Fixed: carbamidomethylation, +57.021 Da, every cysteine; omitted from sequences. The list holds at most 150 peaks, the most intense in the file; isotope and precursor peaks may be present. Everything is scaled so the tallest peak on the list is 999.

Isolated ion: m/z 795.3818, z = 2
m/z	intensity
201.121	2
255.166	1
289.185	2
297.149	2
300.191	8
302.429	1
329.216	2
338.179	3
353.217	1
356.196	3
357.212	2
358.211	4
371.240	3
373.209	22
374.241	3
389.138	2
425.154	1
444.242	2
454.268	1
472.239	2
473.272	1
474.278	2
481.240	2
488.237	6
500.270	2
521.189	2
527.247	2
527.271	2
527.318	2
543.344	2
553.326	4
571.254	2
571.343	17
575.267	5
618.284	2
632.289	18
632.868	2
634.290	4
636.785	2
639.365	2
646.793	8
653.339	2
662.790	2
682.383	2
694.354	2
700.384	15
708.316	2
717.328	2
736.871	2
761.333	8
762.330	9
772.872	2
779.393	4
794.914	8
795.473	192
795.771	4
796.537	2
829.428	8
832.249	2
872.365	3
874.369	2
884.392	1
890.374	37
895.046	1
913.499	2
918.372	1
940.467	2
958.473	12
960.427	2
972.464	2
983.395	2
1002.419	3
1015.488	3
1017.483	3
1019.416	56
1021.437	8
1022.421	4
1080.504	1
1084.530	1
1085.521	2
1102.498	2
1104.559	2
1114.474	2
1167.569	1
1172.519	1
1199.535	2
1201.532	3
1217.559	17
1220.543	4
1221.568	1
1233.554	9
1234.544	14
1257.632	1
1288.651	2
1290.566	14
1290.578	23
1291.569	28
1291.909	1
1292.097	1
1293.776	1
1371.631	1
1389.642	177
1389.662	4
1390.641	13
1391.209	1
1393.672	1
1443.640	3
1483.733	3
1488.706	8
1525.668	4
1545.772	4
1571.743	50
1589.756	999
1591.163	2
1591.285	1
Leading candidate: TVVGK(hib)EEEGSDPEK
Est. probability: 40%
Close rivals: -
What each peak is: 201.121: b2, 300.191: b3, 329.216: a4, 357.212: b4, 373.209: y3, 488.237: y4, 500.270: VGK(hib)E internal, 553.326: b5-H2O, 571.343: b5, 575.267: y5, 632.289: y6, 636.785: y11-H2O(2+), 682.383: b6-H2O, 700.384: b6, 761.333: y7, 829.428: b7, 872.365: y8-H2O, 890.374: y8, 940.467: b8-H2O, 958.473: b8, 1015.488: b9, 1019.416: y9, 1084.530: b10-H2O, 1199.535: b11-H2O, 1217.559: b11, 1233.554: y10, 1290.566: y11, 1371.631: y12-H2O, 1389.642: y12, 1390.641: y12 iso1, 1443.640: b13, 1488.706: y13, 1589.756: precursor

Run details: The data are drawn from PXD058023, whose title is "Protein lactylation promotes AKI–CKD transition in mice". Taxon: Mus musculus. Experimental condition: material: kidney. Proteins were cut into peptides with trypsin. The instrument used was timsTOF Pro. Where isotope peaks gave a fragment's charge, it was converted to its singly charged m/z.